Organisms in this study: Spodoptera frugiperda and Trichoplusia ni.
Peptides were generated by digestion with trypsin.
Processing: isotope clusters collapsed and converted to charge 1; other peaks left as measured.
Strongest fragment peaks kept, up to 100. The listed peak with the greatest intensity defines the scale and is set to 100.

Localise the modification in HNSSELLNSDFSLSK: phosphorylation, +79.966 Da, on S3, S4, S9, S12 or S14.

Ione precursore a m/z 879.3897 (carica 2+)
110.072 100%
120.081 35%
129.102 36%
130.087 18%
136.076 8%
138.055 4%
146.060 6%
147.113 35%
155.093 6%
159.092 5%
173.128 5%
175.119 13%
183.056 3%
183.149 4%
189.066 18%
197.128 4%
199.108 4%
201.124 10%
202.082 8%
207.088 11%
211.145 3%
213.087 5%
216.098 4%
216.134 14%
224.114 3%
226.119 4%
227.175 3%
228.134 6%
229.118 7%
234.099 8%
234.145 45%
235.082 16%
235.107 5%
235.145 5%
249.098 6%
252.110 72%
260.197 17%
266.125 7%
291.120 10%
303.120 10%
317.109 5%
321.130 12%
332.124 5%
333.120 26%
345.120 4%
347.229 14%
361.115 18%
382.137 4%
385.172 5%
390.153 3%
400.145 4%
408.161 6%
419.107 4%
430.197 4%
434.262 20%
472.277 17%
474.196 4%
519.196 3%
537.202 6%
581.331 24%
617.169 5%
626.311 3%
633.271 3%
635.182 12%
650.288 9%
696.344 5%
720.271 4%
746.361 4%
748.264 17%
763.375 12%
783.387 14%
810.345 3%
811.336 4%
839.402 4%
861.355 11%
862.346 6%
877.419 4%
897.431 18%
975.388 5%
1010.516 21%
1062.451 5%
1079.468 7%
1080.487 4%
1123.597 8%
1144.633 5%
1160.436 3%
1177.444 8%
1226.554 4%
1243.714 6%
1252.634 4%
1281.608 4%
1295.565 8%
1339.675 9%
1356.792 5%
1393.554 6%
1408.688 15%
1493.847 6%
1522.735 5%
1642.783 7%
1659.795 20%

Agreement with b3 at 419.107 and y12 at 1339.675 is found for S3 but not for S4. b6 at 748.264, y8 at 897.431 and y9 at 1010.516: consistent with S3, not with S9. S3, not S12, is consistent with y4 at 434.262, y5 at 581.331 and y9 at 1010.516. S3 is the site: HNS(ph)SELLNSDFSLSK.

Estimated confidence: 99%
Matched peaks: {"110.072": "H immonium", "120.081": "F immonium", "129.102": "y1-H2O", "130.087": "y1-NH3", "147.113": "y1", "173.128": "internal SL-CO", "201.124": "internal SL", "202.082": "internal NS", "216.134": "y2-H2O", "224.114": "a2", "227.175": "internal LL", "228.134": "internal LN", "234.099": "b2-H2O", "234.145": "y2", "235.082": "b2-NH3", "235.107": "internal FS", "235.145": "y2 isotope", "252.110": "b2", "317.109": "internal NSD", "321.130": "b3-H3PO4", "347.229": "y3", "408.161": "b4-H3PO4", "419.107": "b3", "434.262": "y4", "537.202": "b5-H3PO4", "581.331": "y5", "617.169": "b5-H2O", "635.182": "b5", "650.288": "b6-H3PO4", "720.271": "a6", "748.264": "b6", "763.375": "b7-H3PO4", "783.387": "y7", "861.355": "b7", "877.419": "b8-H3PO4", "897.431": "y8", "975.388": "b8", "1010.516": "y9", "1079.468": "b10-H3PO4", "1123.597": "y10", "1160.436": "b10-NH3", "1177.444": "b10", "1226.554": "b11-H3PO4", "1252.634": "y11", "1339.675": "y12", "1393.554": "b12-H2O", "1408.688": "y13-H3PO4", "1522.735": "y14-H3PO4"}